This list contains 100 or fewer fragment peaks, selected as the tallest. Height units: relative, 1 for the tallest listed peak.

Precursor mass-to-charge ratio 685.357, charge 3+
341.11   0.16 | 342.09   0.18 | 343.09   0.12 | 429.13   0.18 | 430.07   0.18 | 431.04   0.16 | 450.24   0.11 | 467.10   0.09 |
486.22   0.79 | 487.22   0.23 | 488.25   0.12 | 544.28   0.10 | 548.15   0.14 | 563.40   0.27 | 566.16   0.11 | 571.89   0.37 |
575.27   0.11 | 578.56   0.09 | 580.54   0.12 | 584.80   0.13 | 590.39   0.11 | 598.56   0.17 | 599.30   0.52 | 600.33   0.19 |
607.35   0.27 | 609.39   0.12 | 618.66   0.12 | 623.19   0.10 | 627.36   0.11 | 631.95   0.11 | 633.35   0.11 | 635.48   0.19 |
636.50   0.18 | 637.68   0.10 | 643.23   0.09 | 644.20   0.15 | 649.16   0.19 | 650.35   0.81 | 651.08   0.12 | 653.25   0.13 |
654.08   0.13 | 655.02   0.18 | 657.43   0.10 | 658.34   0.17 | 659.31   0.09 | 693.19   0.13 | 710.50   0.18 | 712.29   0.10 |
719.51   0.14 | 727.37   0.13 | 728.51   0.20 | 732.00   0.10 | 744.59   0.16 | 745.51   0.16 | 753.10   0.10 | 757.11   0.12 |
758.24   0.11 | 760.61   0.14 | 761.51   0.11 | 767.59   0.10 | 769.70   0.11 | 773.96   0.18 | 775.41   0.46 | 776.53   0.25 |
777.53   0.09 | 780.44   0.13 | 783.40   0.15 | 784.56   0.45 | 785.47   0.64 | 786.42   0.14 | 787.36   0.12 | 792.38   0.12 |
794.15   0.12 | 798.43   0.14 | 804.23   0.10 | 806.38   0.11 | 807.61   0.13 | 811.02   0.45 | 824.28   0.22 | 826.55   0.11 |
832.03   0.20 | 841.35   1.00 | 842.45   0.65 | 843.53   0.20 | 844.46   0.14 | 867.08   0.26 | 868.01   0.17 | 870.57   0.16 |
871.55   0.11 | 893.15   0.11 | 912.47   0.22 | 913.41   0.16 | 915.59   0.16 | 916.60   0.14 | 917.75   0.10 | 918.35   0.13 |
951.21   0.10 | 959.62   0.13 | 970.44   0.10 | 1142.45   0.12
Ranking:
1. K[Label:13C(6)15N(2)]LSLGQYDNDAGGQLPFSK[Label:13C(6)15N(2)] (prob. 99%)
Modifications: a heavy SILAC label on K1 and a heavy SILAC label on K19
Molecular formula: C78[13C]12H140N20[15N]4O30
Calculated mass: 2053.0451 Da
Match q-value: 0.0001
Protein: Tensin-3 (TNS3, Q68CZ2)
Organism: Homo sapiens
Neutral mass: 2053.049 Da
Stretches of unproven order: L2-L4, G5-Q6, D8-D10, P16-K19
Fragment ions:
841.35 y8
486.22 y4
842.45 y8 isotope
599.30 y5
784.56 y7 or b15++
571.89 b10++
607.35 b11++ or a6
487.22 y4 isotope
912.47 y9
728.51 b14++
600.33 y5 isotope
710.50 y13++
798.43 b7
959.62 y18++
727.37 y6
780.44 b7-H2O
1142.45 b10
450.24 b4

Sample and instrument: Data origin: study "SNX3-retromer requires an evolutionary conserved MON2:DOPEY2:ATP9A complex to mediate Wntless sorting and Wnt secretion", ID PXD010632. Taxonomy: Homo sapiens. Sample details: strain: RPE-1; material: cell lysate; extract: GFP nanotrap immunoprecipitation; silac channels: GFP (light), GFP-SNX3 (medium), GFP-SNX12 (heavy). For digestion, trypsin was used. Fragmentation by CID; spectra measured on LTQ Orbitrap Velos. Fragments were measured at unit resolution, so match them within 0.5 m/z.